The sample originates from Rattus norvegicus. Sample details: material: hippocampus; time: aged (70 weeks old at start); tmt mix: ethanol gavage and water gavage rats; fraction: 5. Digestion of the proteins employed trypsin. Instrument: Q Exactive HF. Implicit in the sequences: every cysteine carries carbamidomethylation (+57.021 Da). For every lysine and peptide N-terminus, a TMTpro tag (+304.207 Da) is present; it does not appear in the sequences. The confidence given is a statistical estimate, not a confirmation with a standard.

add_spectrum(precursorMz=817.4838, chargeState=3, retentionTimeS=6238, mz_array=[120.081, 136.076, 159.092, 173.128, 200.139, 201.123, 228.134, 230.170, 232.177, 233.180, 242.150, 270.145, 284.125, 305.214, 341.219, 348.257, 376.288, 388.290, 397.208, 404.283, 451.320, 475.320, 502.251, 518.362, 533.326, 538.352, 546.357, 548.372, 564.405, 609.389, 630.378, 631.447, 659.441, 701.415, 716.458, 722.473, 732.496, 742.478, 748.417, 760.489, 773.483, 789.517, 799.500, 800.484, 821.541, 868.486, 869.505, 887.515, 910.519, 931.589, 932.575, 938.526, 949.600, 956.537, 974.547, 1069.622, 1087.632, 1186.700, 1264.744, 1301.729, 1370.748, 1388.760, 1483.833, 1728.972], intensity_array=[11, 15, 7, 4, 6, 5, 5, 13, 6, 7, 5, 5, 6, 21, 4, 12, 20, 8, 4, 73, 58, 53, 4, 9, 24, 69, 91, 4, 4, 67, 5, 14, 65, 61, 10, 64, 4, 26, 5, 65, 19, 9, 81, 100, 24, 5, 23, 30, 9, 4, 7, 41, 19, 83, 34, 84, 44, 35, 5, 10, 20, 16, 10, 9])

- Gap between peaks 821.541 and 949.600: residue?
  gap=128.059; residue=glutamine (Q); residue mass=128.059

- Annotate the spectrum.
  451.320 = y1 +K; 538.352 = y2 +S; 609.389 = y3 +A; 722.473 = y4 +L; 821.541 = y5 +V; 949.600 = y6 +Q; 1264.744 = y9 +N[Deamidated]SI; 404.283 = b1 +V; 533.326 = b2 +E; 630.378 = b3 +P; 701.415 = b4 +A; 800.484 = b5 +V; 887.515 = b6 +S; 974.547 = b7 +S; 1087.632 = b8 +I; 1186.700 = b9 +V; 1301.729 = b10 +N[Deamidated]; 1388.760 = b11 +S; 1728.972 = b14 +IQV; 931.589 = y6-H2O; 932.575 = y6-NH3; 869.505 = b6-H2O; 956.537 = b7-H2O; 1069.622 = b8-H2O; 1370.748 = b11-H2O; 1483.833 = b12-H2O; 376.288 = a1; 173.128 = internal SI-CO; 200.139 = internal QV-CO; 201.123 = internal SI; 228.134 = internal QV; 242.150 = internal IQ; 341.219 = internal IQV; 397.208 = internal EPAV; 305.214 = tag ion

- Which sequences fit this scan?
    VEPAVSSIVN[Deamidated]SIQVLASK (prob. 98%)

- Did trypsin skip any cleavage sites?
  None were missed.